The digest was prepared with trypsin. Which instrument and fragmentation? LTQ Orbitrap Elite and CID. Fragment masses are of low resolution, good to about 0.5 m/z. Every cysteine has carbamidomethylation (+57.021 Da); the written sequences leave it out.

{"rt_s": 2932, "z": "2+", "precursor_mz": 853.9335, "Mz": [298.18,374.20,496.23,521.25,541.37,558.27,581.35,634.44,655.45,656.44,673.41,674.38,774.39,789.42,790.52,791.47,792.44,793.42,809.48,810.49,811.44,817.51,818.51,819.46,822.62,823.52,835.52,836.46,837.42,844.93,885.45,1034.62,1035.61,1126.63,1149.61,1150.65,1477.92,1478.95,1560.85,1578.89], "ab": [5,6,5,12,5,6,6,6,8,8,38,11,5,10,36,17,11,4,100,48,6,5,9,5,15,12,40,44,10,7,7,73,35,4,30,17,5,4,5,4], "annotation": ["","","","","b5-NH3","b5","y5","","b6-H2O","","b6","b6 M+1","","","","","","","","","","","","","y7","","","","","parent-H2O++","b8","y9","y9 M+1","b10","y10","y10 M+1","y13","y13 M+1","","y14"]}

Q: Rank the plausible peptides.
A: KTTNIDPDLQYEAAK
Confidence: 0.99
Could also be: none